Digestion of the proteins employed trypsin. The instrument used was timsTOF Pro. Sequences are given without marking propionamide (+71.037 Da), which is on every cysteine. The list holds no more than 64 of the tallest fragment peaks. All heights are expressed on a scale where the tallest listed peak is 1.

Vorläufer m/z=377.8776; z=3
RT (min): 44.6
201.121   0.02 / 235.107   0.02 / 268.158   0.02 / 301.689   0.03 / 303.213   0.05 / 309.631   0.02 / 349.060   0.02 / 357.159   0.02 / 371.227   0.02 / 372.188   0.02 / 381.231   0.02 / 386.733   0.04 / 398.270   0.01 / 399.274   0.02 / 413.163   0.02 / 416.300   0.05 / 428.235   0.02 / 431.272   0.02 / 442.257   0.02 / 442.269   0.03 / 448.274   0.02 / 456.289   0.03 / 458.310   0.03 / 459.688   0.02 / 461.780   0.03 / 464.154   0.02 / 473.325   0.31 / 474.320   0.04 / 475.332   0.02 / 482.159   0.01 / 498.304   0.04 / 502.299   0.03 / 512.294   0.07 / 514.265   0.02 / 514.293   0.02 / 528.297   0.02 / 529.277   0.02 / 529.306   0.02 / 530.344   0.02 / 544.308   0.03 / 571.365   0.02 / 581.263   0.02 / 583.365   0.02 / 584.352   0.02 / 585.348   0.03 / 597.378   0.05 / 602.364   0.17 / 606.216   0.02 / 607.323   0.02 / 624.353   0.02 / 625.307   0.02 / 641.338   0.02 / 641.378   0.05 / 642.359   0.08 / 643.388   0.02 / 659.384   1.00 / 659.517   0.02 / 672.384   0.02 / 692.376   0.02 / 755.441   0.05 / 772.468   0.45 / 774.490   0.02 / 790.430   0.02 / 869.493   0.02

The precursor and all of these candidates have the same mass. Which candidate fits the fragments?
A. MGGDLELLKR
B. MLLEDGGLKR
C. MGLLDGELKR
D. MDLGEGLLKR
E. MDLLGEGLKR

MDLLGEGLKR, choice E. For the b and y ions, the match counts are 2 for A, 4 for B, 4 for C, 4 for D and 8 for E.

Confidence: 99%
Labelled peaks: y6 659.384 | y7 772.468 | y4 473.325 | y5 602.364 | y6-NH3 642.359 | y3 416.300 | y2 303.213 | y6-H2O 641.378 | y7-NH3 755.441 | y7++ 386.733 | y4-NH3 456.289 | y5++ 301.689 | y3-NH3 399.274 | y5-H2O 584.352